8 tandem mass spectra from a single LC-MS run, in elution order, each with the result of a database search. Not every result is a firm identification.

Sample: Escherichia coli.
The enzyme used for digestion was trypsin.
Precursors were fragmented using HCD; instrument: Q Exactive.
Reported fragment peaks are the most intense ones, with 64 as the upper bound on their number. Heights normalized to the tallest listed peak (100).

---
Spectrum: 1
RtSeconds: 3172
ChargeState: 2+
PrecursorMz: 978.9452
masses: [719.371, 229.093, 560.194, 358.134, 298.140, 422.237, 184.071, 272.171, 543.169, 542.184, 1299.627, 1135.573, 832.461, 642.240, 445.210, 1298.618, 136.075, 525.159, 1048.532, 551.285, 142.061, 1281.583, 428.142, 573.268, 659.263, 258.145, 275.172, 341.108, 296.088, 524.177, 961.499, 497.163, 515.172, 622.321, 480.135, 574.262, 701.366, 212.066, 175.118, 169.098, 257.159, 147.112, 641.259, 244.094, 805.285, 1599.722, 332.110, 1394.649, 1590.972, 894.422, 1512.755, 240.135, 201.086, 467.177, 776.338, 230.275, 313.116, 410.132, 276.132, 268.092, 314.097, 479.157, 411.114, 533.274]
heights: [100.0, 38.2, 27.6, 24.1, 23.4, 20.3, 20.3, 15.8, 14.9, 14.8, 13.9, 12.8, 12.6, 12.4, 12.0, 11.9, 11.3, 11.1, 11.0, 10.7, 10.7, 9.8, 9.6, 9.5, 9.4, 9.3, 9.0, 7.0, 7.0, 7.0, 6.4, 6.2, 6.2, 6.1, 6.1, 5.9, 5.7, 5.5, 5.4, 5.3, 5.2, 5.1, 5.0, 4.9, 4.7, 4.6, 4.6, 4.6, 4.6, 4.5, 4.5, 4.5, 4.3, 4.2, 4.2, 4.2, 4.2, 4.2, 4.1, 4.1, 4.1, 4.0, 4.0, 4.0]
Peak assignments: 147.112 [y1 +K]; 275.172 [y2 +Q]; 422.237 [y3 +F]; 551.285 [y4 +E]; 622.321 [y5 +A]; 719.371 [y6 +P]; 832.461 [y7 +I]; 961.499 [y8 +E]; 1048.532 [y9 +S]; 1135.573 [y10 +S]; 1298.618 [y11 +Y]; 1599.722 [y14 +SDV]; 229.093 [b2 +(+57.02)-GN]; 358.134 [b3 +E]; 560.194 [b5 +SD]; 659.263 [b6 +V]; 257.159 [y2-H2O]; 258.145 [y2-NH3]; 533.274 [y4-H2O]; 701.366 [y6-H2O]; 1281.583 [y11-NH3]; 212.066 [b2-NH3]; 341.108 [b3-NH3]; 428.142 [b4-NH3]; 542.184 [b5-H2O]; 543.169 [b5-NH3]; 641.259 [b6-H2O]; 642.240 [b6-NH3]; 805.285 [b7-NH3]; 169.098 [int(PA)]; 201.086 [int(AE)]; 244.094 [int(NE)]; 276.132 [int(FQ)]; 298.140 [int(PAE)]; 314.097 [int(ESD-H2O)]; 332.110 [int(ESD)]; 445.210 [int(PAEF)]; 467.177 [int(YSSE)]; 573.268 [int(PAEFQ)]; 136.075 [imm. Y]; 1299.627 [y11 isotope]
Peptide matches:
#1 (+57.02)-GNESDVYSSEIPAEFQK: weak

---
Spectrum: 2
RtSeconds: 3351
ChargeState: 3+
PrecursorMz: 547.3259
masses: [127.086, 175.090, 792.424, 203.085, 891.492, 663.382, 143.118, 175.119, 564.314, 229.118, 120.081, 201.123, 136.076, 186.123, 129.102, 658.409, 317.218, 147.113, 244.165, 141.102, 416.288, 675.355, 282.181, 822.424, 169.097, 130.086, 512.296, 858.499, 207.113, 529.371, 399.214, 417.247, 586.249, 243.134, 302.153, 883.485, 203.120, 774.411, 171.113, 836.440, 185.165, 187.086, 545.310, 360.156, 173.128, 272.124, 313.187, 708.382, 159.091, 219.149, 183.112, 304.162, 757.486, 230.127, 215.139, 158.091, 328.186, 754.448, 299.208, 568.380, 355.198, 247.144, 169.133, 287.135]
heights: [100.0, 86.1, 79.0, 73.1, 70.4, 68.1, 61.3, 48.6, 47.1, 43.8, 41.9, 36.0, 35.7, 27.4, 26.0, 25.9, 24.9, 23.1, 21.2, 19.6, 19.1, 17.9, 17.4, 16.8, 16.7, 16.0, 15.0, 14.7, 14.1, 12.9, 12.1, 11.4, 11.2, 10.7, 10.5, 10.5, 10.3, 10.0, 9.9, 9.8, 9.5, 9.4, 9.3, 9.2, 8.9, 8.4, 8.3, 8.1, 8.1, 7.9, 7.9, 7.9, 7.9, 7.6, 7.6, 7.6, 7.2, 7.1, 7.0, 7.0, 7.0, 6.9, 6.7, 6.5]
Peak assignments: 147.113 [y1 +K]; 317.218 [y3 +GI]; 416.288 [y4 +V]; 529.371 [y5 +I]; 658.409 [y6 +E]; 757.486 [y7 +V]; 171.113 [b2 +GI]; 568.380 [b5 +IK(+57.02)V]; 754.448 [b7 +GE]; 883.485 [b8 +E]; 129.102 [y1-H2O]; 130.086 [y1-NH3]; 299.208 [y3-H2O]; 143.118 [a2]
Peptide matches:
#1 GIIK(+57.02)VGEEVEIVGIK: very weak
#2 (+57.02)-GIIKVGEEVEIVGIK: very weak
#3 GIIKVGE(+57.02)EVEIVGIK: very weak

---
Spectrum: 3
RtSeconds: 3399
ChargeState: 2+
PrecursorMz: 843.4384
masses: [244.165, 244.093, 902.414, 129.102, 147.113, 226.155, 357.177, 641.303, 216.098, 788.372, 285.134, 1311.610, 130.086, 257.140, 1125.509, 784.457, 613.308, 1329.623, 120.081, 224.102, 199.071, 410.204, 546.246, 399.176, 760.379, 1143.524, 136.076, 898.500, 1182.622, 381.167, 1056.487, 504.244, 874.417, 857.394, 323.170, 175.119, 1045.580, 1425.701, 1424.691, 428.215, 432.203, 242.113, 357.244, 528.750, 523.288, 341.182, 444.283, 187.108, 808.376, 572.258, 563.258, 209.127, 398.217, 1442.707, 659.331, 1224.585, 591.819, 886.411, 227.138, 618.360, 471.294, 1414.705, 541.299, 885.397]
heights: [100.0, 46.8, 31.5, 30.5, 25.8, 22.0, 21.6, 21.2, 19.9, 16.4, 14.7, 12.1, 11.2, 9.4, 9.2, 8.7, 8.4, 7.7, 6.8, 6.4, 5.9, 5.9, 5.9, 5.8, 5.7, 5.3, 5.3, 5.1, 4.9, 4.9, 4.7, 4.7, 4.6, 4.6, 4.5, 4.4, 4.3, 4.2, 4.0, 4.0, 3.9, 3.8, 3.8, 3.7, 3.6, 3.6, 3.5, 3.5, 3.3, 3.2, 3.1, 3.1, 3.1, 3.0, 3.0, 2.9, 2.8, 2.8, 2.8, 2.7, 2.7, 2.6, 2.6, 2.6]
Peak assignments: 147.113 [y1 +K]; 244.165 [y2 +P]; 357.244 [y3 +I]; 444.283 [y4 +S]; 784.457 [y8]; 898.500 [y9 +N]; 523.288 [y10++ +F]; 1182.622 [y11 +H]; 591.819 [y11++]; 244.093 [b2 +(+57.02)-GE]; 357.177 [b3 +I]; 504.244 [b4 +F]; 641.303 [b5 +H]; 788.372 [b6 +F]; 902.414 [b7 +N]; 1056.487 [b9 +PG]; 528.750 [b9++]; 1143.524 [b10 +S]; 572.258 [b10++]; 1329.623 [b12 +VS]; 1442.707 [b13 +I]; 129.102 [y1-H2O]; 130.086 [y1-NH3]; 226.155 [y2-H2O]; 227.138 [y2-NH3]; 885.397 [b7-NH3]; 1125.509 [b10-H2O]; 563.258 [b10-H2O++]; 1224.585 [b11-H2O]; 1311.610 [b12-H2O]; 1424.691 [b13-H2O]; 216.098 [a2]; 613.308 [a5]; 760.379 [a6]; 874.417 [a7]; 1414.705 [a13]; 187.108 [int(SV)]; 224.102 [int(PGS-H2O)]; 242.113 [int(PGS)]; 257.140 [int(FH-CO)]; 285.134 [int(FH)]; 341.182 [int(PGSV)]; 398.217 [int(IFH)]; 399.176 [int(HFN)]; 428.215 [int(PGSVS)]; 432.203 [int(FHF)]; 541.299 [int(PGSVSI)]; 546.246 [int(FHFN)]; 120.081 [imm. F]; 1425.701 [b13-H2O isotope]
Peptide matches:
#1 (+57.02)-GEIFHFNPGSVSIPK: moderate

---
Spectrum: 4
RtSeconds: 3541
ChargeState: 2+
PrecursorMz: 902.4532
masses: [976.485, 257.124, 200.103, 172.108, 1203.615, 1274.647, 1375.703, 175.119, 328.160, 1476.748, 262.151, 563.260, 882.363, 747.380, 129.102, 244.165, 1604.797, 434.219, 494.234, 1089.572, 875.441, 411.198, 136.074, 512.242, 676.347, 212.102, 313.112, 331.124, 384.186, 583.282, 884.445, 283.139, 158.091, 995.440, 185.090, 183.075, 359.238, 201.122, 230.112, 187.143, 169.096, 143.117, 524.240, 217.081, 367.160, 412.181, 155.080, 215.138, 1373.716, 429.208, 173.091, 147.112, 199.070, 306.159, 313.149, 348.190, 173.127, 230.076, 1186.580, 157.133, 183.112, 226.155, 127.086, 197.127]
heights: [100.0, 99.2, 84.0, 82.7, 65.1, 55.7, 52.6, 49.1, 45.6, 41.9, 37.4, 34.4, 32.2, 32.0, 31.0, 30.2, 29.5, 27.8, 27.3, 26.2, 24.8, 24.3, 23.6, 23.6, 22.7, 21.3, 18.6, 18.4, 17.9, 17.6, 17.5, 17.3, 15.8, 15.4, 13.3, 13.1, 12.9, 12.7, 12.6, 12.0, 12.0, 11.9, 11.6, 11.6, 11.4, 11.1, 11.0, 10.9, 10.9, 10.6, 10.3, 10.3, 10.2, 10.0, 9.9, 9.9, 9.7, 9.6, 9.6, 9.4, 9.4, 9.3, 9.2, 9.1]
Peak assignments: 175.119 [y1 +R]; 306.159 [y2 +M]; 434.219 [y3 +Q]; 563.260 [y4 +E]; 676.347 [y5 +I]; 747.380 [y6 +A]; 875.441 [y7 +Q]; 976.485 [y8 +T]; 1089.572 [y9 +I]; 1203.615 [y10 +N]; 1274.647 [y11 +A]; 1375.703 [y12 +T]; 1476.748 [y13 +T]; 1604.797 [y15 +GA]; 200.103 [b2 +(+57.02)-AA]; 257.124 [b3 +G]; 328.160 [b4 +A]; 429.208 [b5 +T]; 158.091 [y1-NH3]; 1186.580 [y10-NH3]; 411.198 [b5-H2O]; 512.242 [b6-H2O]; 583.282 [b7-H2O]; 172.108 [a2]; 155.080 [int(AT-H2O)]; 173.091 [int(AT)]; 187.143 [int(IT-CO)]; 197.127 [int(IT-H2O)]; 212.102 [int(TQ-H2O)]; 215.138 [int(IT)]; 230.112 [int(TQ)]
Peptide matches:
#1 (+57.02)-AAGATTANITQAIEQMR: moderate

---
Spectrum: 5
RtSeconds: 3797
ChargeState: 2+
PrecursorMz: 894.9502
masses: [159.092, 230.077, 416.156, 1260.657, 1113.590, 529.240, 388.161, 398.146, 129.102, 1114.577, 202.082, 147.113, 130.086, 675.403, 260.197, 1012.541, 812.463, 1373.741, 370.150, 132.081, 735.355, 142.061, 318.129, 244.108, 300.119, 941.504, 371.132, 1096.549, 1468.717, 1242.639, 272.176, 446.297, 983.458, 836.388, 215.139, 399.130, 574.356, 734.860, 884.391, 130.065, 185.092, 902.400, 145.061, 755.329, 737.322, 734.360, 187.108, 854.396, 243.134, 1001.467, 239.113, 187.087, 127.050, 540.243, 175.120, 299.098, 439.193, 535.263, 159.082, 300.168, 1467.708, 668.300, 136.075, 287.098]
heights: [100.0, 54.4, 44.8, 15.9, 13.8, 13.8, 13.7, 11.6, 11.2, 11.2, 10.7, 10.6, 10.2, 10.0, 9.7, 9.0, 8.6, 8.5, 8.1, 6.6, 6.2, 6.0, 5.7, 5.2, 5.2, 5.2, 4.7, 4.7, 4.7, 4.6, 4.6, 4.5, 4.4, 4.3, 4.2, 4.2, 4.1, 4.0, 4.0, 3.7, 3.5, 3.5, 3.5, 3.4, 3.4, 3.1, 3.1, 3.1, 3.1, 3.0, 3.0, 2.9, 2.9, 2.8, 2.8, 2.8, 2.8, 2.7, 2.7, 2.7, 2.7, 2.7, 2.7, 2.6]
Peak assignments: 147.113 [y1 +K]; 260.197 [y2 +L]; 446.297 [y4 +SV]; 574.356 [y5 +Q]; 675.403 [y6 +T]; 812.463 [y7 +H]; 941.504 [y8 +E]; 1012.541 [y9 +A]; 1113.590 [y10 +T]; 1260.657 [y11 +F]; 1373.741 [y12 +L]; 230.077 [b2 +(+57.02)-DG]; 416.156 [b3 +W]; 529.240 [b4 +L]; 129.102 [y1-H2O]; 130.086 [y1-NH3]; 1242.639 [y11-H2O]; 398.146 [b3-H2O]; 145.061 [a1]; 202.082 [a2]; 388.161 [a3]; 187.108 [int(SV)]; 239.113 [int(HT)]; 244.108 [int(GW)]; 272.176 [int(WL-CO)]; 300.168 [int(WL)]; 439.193 [int(TAEH)]; 159.092 [imm. W]
Peptide matches:
#1 (+57.02)-DGWLFTAEHTQSVLK: moderate

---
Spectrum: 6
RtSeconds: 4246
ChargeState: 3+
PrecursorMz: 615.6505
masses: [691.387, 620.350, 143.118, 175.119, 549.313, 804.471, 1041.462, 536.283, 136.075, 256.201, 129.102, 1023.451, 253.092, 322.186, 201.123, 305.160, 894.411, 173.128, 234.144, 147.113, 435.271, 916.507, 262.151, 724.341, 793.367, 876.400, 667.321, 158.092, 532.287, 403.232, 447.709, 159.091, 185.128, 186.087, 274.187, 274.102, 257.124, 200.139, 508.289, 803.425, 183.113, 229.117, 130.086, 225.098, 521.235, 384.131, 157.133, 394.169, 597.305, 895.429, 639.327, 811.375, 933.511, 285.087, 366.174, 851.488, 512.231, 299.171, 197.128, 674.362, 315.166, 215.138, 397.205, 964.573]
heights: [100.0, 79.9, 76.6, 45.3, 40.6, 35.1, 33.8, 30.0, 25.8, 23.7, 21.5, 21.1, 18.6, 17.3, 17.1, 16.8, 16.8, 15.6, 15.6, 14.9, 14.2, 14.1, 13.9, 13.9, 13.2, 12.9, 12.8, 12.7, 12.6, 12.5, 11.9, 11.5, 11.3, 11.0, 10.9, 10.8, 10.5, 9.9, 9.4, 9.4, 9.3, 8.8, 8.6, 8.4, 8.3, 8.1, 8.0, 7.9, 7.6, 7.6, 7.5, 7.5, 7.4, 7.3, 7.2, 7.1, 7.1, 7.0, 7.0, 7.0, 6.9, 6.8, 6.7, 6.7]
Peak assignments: 175.119 [y1 +R]; 322.186 [y2 +F]; 435.271 [y3 +L]; 549.313 [y4 +N]; 620.350 [y5 +A]; 691.387 [y6 +A]; 804.471 [y7 +L]; 933.511 [y8 +E]; 536.283 [b4]; 667.321 [b5 +M]; 724.341 [b6 +G]; 811.375 [b7 +S]; 1041.462 [b9 +TE]; 521.235 [b9++]; 158.092 [y1-NH3]; 305.160 [y2-NH3]; 532.287 [y4-NH3]; 674.362 [y6-NH3]; 793.367 [b7-H2O]; 894.411 [b8-H2O]; 447.709 [b8-H2O++]; 1023.451 [b9-H2O]; 512.231 [b9-H2O++]; 143.118 [a1]; 256.201 [a2]; 508.289 [a4]; 639.327 [a5]; 157.133 [int(LA-CO)]; 185.128 [int(LA)]; 186.087 [int(AN)]; 201.123 [int(LD-CO)]; 225.098 [int(DH-CO)]; 229.117 [int(LD)]; 253.092 [int(DH)]; 257.124 [int(AAN)]; 299.171 [int(ANL)]; 366.174 [int(LDH)]; 384.131 [int(DHM)]
Peptide matches:
#1 (+57.02)-ILDHMGSTELAANLFR: moderate
#2 ILDH(+57.02)MGSTELAANLFR: very weak

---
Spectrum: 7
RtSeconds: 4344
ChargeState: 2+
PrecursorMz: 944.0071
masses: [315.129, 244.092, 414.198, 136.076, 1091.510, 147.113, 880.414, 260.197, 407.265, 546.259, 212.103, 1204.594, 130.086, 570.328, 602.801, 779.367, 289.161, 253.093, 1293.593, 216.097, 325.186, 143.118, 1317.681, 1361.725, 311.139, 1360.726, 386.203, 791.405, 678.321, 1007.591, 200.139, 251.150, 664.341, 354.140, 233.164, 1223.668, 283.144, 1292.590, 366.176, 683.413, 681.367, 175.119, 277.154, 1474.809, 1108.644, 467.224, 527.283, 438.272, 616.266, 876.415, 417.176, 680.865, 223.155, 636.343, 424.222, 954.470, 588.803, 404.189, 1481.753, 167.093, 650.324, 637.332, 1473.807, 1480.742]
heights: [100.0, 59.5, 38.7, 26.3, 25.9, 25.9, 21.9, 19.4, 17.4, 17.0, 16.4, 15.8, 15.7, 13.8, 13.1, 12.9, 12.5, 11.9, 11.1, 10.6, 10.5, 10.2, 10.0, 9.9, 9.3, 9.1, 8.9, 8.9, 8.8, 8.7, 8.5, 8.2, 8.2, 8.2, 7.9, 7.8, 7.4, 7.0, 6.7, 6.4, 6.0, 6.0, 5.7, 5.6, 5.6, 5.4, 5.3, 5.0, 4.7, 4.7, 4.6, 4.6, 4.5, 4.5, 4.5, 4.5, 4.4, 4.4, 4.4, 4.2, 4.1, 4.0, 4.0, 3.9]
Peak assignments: 147.113 [y1 +K]; 260.197 [y2 +I]; 407.265 [y3 +F]; 570.328 [y4 +Y]; 683.413 [y5 +L]; 1007.591 [y8 +PNI]; 1108.644 [y9 +T]; 1223.668 [y10 +D]; 1360.726 [y11 +H]; 680.865 [y11++]; 1473.807 [y12 +L]; 244.092 [b2 +(+57.02)-AD]; 315.129 [b3 +A]; 414.198 [b4 +V]; 527.283 [b5 +L]; 664.341 [b6 +H]; 779.367 [b7 +D]; 880.414 [b8 +T]; 1091.510 [b10 +PN]; 546.259 [b10++]; 1204.594 [b11 +I]; 602.801 [b11++]; 1317.681 [b12 +L]; 1480.742 [b13 +Y]; 130.086 [y1-NH3]; 216.097 [a2]; 386.203 [a4]; 636.343 [a6]; 212.103 [int(PN)]; 223.155 [int(LH-CO)]; 251.150 [int(LH)]; 253.093 [int(HD)]; 277.154 [int(LY)]; 283.144 [int(YF-CO)]; 311.139 [int(YF)]; 325.186 [int(PNI)]; 354.140 [int(HDT)]; 366.176 [int(LHD)]; 424.222 [int(LYF)]; 438.272 [int(PNIL)]; 467.224 [int(LHDT)]; 136.076 [imm. Y]; 681.367 [y11++ isotope]; 1361.725 [y11 isotope]; 1474.809 [y12 isotope]; 1481.753 [b13 isotope]
Peptide matches:
#1 (+57.02)-ADAVLHDTPNILYFIK: moderate

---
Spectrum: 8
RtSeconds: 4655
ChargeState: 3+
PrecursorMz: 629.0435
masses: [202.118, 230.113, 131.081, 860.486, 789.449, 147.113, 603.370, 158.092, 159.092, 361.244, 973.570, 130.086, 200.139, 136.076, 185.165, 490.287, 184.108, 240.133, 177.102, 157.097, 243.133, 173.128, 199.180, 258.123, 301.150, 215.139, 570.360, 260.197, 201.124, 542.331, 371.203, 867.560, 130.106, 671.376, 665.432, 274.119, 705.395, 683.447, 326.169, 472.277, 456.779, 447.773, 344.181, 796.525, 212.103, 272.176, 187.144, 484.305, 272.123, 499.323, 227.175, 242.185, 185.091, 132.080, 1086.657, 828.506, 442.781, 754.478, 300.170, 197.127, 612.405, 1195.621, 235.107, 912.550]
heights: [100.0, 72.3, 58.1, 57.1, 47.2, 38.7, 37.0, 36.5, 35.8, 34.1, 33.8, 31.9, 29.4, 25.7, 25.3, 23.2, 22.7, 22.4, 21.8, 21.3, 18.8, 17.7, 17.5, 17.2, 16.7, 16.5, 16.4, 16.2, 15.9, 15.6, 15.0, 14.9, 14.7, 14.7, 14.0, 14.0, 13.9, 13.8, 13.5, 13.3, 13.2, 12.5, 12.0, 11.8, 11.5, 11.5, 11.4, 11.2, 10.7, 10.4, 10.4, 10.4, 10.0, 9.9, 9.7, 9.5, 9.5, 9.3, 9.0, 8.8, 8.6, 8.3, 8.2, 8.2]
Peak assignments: 147.113 [y1 +K]; 260.197 [y2 +L]; 361.244 [y3 +T]; 490.287 [y4 +E]; 603.370 [y5 +L]; 789.449 [y6 +W]; 860.486 [y7 +A]; 973.570 [y8 +L]; 1086.657 [y9 +L]; 828.506 [y14++]; 230.113 [b2 +(+57.02)-TA]; 301.150 [b3 +A]; 542.331 [b5 +KI]; 671.376 [b6 +E]; 912.550 [b8 +KL]; 456.779 [b8++]; 130.086 [y1-NH3]; 242.185 [y2-H2O]; 472.277 [y4-H2O]; 212.103 [b2-H2O]; 447.773 [b8-H2O++]; 131.081 [a1]; 202.118 [a2]; 187.144 [int(TL-CO)]; 197.127 [int(TL-H2O)]; 199.180 [int(LL-CO)]; 200.139 [int(AK)]; 215.139 [int(TL)]; 227.175 [int(LL)]; 243.133 [int(IE)]; 258.123 [int(AW)]; 272.176 [int(WL-CO)]; 300.170 [int(WL)]; 326.169 [int(LET-H2O)]; 344.181 [int(LET)]; 499.323 [int(KIEK)]; 159.092 [imm. W]
Peptide matches:
#1 (+57.02)-TAAKIEKLLAWLETLK: moderate